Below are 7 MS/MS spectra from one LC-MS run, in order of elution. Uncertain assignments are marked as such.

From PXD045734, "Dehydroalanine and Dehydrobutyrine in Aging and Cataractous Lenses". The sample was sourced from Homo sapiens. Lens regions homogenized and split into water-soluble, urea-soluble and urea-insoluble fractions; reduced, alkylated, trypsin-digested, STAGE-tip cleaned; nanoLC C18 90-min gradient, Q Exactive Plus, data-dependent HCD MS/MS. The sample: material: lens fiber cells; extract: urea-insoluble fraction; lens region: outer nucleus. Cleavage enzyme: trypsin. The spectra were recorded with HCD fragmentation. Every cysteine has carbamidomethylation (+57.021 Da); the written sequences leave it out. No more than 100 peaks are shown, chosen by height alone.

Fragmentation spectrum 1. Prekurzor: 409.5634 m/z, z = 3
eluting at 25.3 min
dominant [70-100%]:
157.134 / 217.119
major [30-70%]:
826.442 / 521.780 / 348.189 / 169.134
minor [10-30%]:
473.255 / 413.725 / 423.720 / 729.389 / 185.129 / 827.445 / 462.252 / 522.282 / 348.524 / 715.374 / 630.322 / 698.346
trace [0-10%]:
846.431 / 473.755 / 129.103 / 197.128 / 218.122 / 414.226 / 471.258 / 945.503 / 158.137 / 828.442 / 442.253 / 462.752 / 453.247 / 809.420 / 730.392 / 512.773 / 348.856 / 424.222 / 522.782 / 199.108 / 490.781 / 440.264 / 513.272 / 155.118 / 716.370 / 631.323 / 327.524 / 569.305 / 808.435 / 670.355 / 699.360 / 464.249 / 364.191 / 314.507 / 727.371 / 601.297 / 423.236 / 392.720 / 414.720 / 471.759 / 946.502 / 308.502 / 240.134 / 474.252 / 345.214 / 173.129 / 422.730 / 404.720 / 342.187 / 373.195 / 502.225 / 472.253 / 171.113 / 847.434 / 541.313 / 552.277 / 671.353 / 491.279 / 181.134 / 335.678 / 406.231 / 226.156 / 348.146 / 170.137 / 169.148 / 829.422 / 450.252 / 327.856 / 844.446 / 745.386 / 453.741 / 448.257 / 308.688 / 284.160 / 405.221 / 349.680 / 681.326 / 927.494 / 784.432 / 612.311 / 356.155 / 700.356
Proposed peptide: AIPVSREEKPT
Confidence: high, 99%
Annotation: 157.134 [a(2)] | 158.137 [a(2) 13C] | 169.134 [internal-PV-28] | 170.137 [internal-PV-28 13C] | 185.129 [b(2)] | 197.128 [internal-PV] | 199.108 [y(2)-18] | 217.119 [y(2)] | 218.122 [y(2) 13C] | 226.156 [internal-KP] | 284.160 [internal-PVS] | 345.214 [y(3)] | 348.189 [y(9)(3+)] | 348.524 [y(9)(3+) 13C] | 348.856 [y(9)(3+) 13C2] | 423.720 [y(7)(2+)] | 424.222 [y(7)(2+) 13C] | 440.264 [internal-PVSR] | 464.249 [y(8)-18(2+)] | 472.253 [internal-VSRE] | 473.255 [y(8)(2+)] | 473.755 [y(8)(2+) 13C] | 474.252 [y(8)(2+) 13C2] | 502.225 [internal-SREE] | 512.773 [y(9)-18(2+)] | 513.272 [y(9)-18(2+) 13C] | 521.780 [y(9)(2+)] | 522.282 [y(9)(2+) 13C] | 522.782 [y(9)(2+) 13C2] | 569.305 [internal-PVSRE] | 698.346 [internal-PVSREE] | 846.431 [y(7)] | 847.434 [y(7) 13C] | 927.494 [y(8)-18] | 945.503 [y(8)] | 946.502 [y(8) 13C]

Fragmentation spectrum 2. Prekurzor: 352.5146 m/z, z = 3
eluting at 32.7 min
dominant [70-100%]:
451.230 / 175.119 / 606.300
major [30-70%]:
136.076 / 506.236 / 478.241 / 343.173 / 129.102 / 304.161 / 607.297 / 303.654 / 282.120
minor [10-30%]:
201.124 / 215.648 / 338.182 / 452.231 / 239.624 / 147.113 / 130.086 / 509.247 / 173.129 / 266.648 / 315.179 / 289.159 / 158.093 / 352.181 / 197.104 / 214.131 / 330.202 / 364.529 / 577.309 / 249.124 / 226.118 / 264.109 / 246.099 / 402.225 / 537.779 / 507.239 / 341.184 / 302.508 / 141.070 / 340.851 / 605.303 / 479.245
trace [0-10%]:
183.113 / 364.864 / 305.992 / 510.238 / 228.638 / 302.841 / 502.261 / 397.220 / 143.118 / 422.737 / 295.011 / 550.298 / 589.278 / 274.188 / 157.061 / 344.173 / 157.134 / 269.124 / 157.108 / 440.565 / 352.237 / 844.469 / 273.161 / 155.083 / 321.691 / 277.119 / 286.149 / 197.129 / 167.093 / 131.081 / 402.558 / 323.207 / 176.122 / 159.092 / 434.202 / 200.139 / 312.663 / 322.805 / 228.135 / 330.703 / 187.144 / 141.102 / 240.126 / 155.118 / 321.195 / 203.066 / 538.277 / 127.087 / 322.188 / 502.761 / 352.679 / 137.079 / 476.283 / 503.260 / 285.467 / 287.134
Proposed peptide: GRQ[Deamidated]YVFER
Confidence: high, 99%
Annotation: 136.076 [imm(Y)] | 137.079 [imm(Y) 13C] | 157.108 [y(1)-18] | 158.093 [y(1)-17] | 175.119 [y(1)] | 176.122 [y(1) 13C] | 197.104 [b(2)-17] | 214.131 [b(2)] | 226.118 [y(3)(2+)] | 266.648 [y(4)-18(2+)] | 286.149 [y(2)-18] | 287.134 [y(2)-17] | 304.161 [y(2)] | 315.179 [a(3)] | 343.173 [b(3)] | 344.173 [b(3) 13C] | 434.202 [y(3)-17] | 451.230 [y(3)] | 452.231 [y(3) 13C] | 478.241 [a(4)] | 479.245 [a(4) 13C] | 506.236 [b(4)] | 507.239 [b(4) 13C] | 550.298 [y(4)] | 577.309 [a(5)] | 605.303 [b(5)]

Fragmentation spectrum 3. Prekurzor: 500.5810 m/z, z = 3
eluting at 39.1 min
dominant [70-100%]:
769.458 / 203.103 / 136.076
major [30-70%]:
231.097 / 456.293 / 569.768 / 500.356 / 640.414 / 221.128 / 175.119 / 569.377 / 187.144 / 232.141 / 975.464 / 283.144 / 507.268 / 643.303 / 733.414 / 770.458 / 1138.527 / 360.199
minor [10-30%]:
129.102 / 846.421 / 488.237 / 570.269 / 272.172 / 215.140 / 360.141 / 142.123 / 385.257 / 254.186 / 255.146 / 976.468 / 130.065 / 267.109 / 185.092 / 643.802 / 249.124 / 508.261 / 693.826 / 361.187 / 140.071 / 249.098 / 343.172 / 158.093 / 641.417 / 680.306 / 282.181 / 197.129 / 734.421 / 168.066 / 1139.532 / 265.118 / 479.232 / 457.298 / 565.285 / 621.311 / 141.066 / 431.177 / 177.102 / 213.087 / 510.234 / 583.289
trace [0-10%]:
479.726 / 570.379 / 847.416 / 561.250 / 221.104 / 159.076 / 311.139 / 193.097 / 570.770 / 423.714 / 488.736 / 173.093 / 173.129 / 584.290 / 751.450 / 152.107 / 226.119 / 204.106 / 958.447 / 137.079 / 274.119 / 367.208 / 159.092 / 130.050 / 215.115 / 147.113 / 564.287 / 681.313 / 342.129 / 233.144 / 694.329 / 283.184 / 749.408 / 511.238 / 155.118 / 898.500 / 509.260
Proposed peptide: ITFYED[Dehydrated]KNFQGR
Confidence: fairly high, 85%
Other possibilities: another sequence or form [very low, 15%]
Annotation: 136.076 [imm(Y)] | 137.079 [imm(Y) 13C] | 158.093 [y(1)-17] | 175.119 [y(1)] | 187.144 [a(2)] | 197.129 [b(2)-18] | 215.115 [y(2)-17] | 215.140 [b(2)] | 232.141 [y(2)] | 233.144 [y(2) 13C] | 343.172 [y(3)-17] | 360.199 [y(3)] | 423.714 [y(7)(2+)] | 479.232 [y(8)-18(2+)] | 479.726 [y(8)-17(2+)] | 488.237 [y(8)(2+)] | 488.736 [y(8)(2+) 13C] | 507.268 [y(4)] | 561.250 [y(9)-17(2+)] | 569.768 [y(9)(2+)] | 570.269 [y(9)(2+) 13C] | 570.770 [y(9)(2+) 13C2] | 621.311 [y(5)] | 643.303 [y(10)(2+)] | 643.802 [y(10)(2+) 13C] | 693.826 [y(11)(2+)] | 694.329 [y(11)(2+) 13C] | 749.408 [y(6)] | 846.421 [y(7)] | 958.447 [y(8)-17] | 975.464 [y(8)] | 976.468 [y(8) 13C] | 1138.527 [y(9)] | 1139.532 [y(9) 13C]

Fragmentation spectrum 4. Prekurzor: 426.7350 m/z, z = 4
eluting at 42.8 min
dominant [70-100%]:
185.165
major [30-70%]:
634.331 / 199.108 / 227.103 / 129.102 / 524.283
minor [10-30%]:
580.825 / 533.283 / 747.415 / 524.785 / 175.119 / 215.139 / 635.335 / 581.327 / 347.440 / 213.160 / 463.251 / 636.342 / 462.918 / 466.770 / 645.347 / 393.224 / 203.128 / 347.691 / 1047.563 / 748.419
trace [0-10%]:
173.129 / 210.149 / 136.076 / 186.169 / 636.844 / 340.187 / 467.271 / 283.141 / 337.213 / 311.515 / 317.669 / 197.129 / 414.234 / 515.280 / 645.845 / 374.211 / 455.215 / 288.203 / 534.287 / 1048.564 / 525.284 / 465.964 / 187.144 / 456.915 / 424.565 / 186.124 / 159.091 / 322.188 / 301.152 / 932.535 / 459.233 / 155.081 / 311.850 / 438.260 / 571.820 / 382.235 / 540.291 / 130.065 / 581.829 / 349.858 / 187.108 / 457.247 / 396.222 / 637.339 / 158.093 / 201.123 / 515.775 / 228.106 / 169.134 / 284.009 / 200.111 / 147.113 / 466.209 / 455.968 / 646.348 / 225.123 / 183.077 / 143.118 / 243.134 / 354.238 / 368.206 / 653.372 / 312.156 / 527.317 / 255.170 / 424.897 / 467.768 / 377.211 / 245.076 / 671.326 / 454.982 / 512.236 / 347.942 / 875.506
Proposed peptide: none found

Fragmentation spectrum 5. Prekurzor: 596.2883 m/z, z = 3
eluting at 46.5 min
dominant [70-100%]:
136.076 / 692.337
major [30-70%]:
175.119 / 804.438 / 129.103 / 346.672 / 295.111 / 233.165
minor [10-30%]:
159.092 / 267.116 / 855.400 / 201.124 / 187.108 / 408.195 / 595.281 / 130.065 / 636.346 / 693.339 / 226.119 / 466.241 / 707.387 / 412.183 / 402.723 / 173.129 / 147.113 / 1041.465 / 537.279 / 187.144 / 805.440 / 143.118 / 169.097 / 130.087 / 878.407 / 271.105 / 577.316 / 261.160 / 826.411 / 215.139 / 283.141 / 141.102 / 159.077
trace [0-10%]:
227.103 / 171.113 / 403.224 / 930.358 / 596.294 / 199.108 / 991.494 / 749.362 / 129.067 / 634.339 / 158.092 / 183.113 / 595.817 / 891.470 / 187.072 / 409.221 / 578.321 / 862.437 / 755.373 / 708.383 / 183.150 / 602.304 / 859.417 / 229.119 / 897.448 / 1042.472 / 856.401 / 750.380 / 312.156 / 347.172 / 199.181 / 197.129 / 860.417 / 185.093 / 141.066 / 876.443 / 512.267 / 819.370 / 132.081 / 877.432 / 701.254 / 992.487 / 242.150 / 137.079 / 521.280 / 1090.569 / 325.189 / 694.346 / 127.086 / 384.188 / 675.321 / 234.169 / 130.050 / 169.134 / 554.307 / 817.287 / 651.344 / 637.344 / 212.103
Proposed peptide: MYILPQGEYPEYQR
Confidence: high, 99%
Annotation: 136.076 [imm(Y)] | 137.079 [imm(Y) 13C] | 158.092 [y(1)-17] | 175.119 [y(1)] | 267.116 [a(2)] | 283.141 [internal-PQG] | 295.111 [b(2)] | 346.672 [y(5)(2+)] | 347.172 [y(5)(2+) 13C] | 408.195 [b(3)] | 412.183 [internal-PQGE] | 466.241 [y(3)] | 521.280 [b(4)] | 692.337 [y(5)] | 693.339 [y(5) 13C] | 694.346 [y(5) 13C2] | 855.400 [y(6)] | 856.401 [y(6) 13C] | 1041.465 [y(8)] | 1042.472 [y(8) 13C]

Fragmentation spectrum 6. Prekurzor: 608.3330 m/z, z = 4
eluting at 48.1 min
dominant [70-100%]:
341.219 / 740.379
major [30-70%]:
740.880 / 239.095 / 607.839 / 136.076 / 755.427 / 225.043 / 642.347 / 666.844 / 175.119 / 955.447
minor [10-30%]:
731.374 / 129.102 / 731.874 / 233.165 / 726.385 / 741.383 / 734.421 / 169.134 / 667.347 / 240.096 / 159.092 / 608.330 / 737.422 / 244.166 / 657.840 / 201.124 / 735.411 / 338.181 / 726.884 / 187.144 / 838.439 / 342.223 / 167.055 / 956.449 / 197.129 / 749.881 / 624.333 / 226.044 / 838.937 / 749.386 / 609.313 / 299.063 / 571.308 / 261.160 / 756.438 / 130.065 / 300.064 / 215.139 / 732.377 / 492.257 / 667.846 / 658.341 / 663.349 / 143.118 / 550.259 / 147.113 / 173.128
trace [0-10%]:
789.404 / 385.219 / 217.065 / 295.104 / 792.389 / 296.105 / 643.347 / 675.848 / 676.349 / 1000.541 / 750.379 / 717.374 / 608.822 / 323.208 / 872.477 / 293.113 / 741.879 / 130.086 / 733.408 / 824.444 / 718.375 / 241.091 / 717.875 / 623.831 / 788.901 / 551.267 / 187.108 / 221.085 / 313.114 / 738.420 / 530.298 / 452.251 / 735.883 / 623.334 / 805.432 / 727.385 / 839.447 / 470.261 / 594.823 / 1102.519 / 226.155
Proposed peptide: none found

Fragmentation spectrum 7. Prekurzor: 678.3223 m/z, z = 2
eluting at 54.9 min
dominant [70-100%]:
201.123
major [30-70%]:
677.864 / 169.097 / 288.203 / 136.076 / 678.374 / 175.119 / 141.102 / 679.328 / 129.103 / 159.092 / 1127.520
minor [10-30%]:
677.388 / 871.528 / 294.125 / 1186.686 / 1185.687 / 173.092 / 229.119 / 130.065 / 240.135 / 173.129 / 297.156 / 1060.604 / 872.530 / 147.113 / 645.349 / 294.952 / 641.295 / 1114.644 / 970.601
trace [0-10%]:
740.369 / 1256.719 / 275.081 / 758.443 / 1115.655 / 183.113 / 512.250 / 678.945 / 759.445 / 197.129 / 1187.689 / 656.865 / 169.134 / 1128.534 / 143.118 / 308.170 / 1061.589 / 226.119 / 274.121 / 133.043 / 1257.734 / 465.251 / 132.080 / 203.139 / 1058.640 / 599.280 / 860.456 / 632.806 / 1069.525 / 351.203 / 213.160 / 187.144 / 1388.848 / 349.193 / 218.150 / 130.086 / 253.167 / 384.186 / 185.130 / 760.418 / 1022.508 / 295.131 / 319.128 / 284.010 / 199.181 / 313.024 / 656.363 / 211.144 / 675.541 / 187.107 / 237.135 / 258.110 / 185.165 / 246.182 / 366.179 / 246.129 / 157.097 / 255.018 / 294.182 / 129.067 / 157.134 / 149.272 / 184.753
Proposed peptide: DLGGCLVEYMAK
Confidence: fairly high, 95%
Annotation: 129.103 [y(1)-18] | 130.086 [y(1)-17] | 133.043 [imm(C(cam))] | 136.076 [imm(Y)] | 147.113 [y(1)] | 201.123 [a(2)] | 218.150 [y(2)] | 229.119 [b(2)] | 275.081 [internal-GGC] | 349.193 [y(3)] | 512.250 [y(4)] | 641.295 [y(5)] | 740.369 [y(6)] | 1127.520 [y(10)] | 1128.534 [y(10) 13C]